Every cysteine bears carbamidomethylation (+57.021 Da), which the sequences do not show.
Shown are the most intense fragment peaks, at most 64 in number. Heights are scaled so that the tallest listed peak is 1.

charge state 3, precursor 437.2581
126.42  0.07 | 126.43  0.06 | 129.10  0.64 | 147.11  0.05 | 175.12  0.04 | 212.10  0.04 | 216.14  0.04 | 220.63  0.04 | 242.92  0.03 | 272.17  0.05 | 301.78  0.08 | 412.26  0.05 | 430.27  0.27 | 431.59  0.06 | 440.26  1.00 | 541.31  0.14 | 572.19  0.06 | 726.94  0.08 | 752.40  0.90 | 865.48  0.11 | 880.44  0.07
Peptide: KTSKLPNTPAPR
Confidence: firm
Other possibilities: none in contention
Chemical formula: C57H100N18O17; Theoretical neutral mass: 1308.7514 Da; Matched intensity: 68%; Backbone bonds with an ion: 6 of 11; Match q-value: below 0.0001; Source protein: Uncharacterized protein (SMACR_03183, A0A8S8ZYU0); Location: 148-159; Protein's organism: Sordaria macrospora; Measured neutral mass: 1308.752 Da
Matched peaks: 175.12 (y1); 216.14 (int SK); 220.63 (y4^2+); 272.17 (y2); 430.27 (int TSKL); 431.59 (precursor-17^3+); 440.26 (y4); 541.31 (y5); 752.40 (y7); 865.48 (y8)

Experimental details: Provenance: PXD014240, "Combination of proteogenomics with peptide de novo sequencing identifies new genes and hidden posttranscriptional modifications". Source organism: Sordaria macrospora. Recorded for this sample: strain: R19027 (wild type); genotype: wild type; genome: PRJNA391581; material: mycelium; time: 7 days; medium: BMM liquid medium; method: trypsin digestion, pH 8. Cleaved with trypsin.